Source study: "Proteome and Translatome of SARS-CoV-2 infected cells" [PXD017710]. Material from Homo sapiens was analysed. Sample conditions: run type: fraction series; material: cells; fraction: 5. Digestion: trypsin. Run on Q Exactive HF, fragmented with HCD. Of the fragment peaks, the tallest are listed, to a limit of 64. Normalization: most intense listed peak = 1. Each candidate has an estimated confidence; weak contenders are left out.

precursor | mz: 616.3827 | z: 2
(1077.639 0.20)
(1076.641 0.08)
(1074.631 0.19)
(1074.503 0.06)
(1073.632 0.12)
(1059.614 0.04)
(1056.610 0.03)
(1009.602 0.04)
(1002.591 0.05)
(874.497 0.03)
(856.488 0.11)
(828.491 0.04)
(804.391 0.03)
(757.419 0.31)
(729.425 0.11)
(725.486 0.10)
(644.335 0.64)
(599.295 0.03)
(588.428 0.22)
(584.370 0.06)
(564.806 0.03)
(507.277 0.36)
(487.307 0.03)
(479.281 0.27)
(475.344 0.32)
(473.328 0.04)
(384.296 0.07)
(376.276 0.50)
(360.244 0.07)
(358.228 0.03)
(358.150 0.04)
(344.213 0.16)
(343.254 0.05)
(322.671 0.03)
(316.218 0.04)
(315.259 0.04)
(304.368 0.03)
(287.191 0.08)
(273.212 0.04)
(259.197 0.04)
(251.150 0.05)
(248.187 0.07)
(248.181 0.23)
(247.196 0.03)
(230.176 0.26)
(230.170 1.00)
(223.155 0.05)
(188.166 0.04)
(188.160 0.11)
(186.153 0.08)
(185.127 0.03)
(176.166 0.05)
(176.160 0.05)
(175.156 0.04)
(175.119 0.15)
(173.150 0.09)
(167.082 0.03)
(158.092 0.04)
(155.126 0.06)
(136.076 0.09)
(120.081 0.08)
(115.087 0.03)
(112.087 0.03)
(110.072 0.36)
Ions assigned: 110.07 [immonium H] | 136.08 [immonium Y] | 223.16 [HL-CO internal] | 230.17 [cleaved tag] | 251.15 [HL internal] | 259.20 [a1] | 287.19 [b1] | 316.22 [a2] | 322.67 [b4++] | 344.21 [b2] | 358.15 [GYH internal] | 376.28 [y1] | 475.34 [y2] | 479.28 [a3] | 507.28 [b3] | 588.43 [y3] | 644.34 [b4] | 725.49 [y4] | 729.43 [a5] | 757.42 [b5] | 828.49 [a6] | 856.49 [b6]
Assignment: (tmt)-GGYHLVK(tmt), 0.99
Elemental formula: C52[13C]8H96N12[15N]2O13 | Precursor error: +1.5 ppm | Matched intensity: 63% | Cleavages seen: 6 of 6 | Protein: SRSF protein kinase 1 (SRPK1, Q96SB4) | Location: 65-71